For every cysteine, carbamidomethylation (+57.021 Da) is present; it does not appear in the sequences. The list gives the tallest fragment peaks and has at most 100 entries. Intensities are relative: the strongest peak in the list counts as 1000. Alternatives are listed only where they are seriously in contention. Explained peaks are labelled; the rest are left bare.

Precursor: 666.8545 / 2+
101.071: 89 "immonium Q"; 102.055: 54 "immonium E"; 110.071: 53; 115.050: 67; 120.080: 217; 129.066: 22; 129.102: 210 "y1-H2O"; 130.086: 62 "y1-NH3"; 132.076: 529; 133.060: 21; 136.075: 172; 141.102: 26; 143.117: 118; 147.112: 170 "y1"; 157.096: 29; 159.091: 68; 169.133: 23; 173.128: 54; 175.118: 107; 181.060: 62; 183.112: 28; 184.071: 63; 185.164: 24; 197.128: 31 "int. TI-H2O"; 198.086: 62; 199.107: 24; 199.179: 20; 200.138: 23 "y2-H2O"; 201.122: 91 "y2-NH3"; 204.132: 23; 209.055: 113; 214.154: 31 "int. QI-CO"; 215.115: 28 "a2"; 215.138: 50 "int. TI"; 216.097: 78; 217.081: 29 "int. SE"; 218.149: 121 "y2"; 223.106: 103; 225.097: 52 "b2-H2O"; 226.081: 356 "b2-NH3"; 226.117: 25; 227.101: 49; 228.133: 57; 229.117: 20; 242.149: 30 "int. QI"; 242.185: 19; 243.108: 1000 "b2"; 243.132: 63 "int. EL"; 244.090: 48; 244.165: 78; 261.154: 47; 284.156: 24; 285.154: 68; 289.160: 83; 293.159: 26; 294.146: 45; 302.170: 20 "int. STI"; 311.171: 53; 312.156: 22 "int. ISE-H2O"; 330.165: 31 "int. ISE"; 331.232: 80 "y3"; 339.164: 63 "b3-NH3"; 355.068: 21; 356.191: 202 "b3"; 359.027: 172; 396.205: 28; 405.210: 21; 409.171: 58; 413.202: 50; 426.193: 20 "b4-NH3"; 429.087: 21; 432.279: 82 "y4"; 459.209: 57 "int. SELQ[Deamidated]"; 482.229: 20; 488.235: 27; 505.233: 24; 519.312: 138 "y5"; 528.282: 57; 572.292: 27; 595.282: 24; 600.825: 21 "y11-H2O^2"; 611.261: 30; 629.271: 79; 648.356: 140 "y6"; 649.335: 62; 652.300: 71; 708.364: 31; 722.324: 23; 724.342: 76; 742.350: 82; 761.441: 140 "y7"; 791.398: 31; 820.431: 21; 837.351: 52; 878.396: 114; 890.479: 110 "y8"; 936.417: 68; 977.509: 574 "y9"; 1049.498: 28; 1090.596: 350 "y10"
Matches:
1) NQISELQ[Deamidated]STIAK | 99%
Modifications: deamidation on Q7; Molecular formula: C56H97N15O22; Monoisotopic mass: 1331.6933 Da; Precursor mass error: +0.9 ppm; Intensity explained: 53%; Cleavages seen: 10 of 11; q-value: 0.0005; Taxon: Dictyostelium discoideum; Observed mass: 1331.694 Da; Order not shown by the fragments: N1-Q2

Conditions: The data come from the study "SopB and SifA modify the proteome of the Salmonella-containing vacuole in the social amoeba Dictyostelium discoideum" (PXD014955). Species listed for the study: Dictyostelium discoideum and Salmonella enterica subsp. enterica serovar Typhimurium str. 14028S. The sample: fraction: gel slice 3. The protein sample was treated with trypsin for digestion. Spectra were recorded on Q Exactive using HCD fragmentation.